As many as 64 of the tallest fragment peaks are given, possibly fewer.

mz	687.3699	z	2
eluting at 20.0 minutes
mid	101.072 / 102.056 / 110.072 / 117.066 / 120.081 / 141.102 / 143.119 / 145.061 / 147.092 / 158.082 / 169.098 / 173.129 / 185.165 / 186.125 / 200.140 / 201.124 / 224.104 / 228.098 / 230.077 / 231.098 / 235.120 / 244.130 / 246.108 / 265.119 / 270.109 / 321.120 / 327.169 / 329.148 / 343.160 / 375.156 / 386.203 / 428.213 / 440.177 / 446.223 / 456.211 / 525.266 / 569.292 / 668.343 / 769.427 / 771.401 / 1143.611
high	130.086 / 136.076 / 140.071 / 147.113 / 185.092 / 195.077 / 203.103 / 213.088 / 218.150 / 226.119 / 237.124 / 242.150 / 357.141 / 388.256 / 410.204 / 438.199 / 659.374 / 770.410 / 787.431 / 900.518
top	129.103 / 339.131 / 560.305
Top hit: ETGSVIQVGDGIAK (0.99)
PTMs: none
Precursor mass error: +4.0 ppm
Backbone bonds with an ion: 9 of 13
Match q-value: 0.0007
Protein's organism: Nitrospira moscoviensis
Measured neutral mass: 1372.725 Da
Labelled peaks: 101.072 = immonium Q; 102.056 = a1; 117.066 = int. GS-CO; 129.103 = y1-H2O; 130.086 = y1-NH3; 145.061 = int. GS; 147.113 = y1; 200.140 = y2-H2O; 201.124 = y2-NH3; 203.103 = a2; 213.088 = b2-H2O; 218.150 = y2; 226.119 = int. GSV-H2O; 228.098 = int. TGS-H2O; 230.077 = int. GDG; 231.098 = b2; 242.150 = int. IQ; 244.130 = int. GSV; 246.108 = int. TGS; 270.109 = b3-H2O; 329.148 = int. VGDG; 343.160 = int. GDGI; 357.141 = b4-H2O; 375.156 = b4; 388.256 = y4; 456.211 = b5-H2O; 560.305 = y6; 569.292 = b6-H2O; 659.374 = y7; 769.427 = y8-H2O; 770.410 = y8-NH3; 787.431 = y8; 900.518 = y9

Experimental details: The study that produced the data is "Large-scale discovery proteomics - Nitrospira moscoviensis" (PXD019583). The sample comes from Nitrospira moscoviensis. The protein sample was treated with trypsin for digestion. MS instrument: Q Exactive.